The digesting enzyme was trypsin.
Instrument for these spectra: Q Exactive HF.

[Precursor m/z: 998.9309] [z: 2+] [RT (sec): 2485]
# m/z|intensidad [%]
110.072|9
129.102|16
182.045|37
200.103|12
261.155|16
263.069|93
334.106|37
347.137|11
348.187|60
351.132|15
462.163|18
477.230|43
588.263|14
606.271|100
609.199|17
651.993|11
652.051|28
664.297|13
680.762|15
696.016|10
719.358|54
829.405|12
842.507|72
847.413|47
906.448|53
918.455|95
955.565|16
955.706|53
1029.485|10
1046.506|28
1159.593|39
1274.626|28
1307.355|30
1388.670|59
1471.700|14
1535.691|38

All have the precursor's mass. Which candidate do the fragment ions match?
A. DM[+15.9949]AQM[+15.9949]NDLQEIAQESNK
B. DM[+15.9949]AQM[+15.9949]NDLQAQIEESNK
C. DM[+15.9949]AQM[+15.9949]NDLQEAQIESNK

DM[+15.9949]AQM[+15.9949]NDLQAQIEESNK, option B. b and y ions matched to peaks: 13 for A, 16 for B and 13 for C.

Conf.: 99%
Peak identities:
- y(1)-H2O, 129.102
- AQ internal, 200.103
- y(2), 261.155
- b(2), 263.069
- b(3), 334.106
- M[+15.9949]AQ internal, 347.137
- y(3), 348.187
- b(4), 462.163
- y(4), 477.230
- y(5)-H2O, 588.263
- y(5), 606.271
- b(5), 609.199
- y(6), 719.358
- y(7)-H2O, 829.405
- y(7), 847.413
- y(8), 918.455
- y(9)-NH3, 1029.485
- y(9), 1046.506
- y(10), 1159.593
- y(11), 1274.626
- y(12), 1388.670
- y(13)-CH4SO, 1471.700
- y(13), 1535.691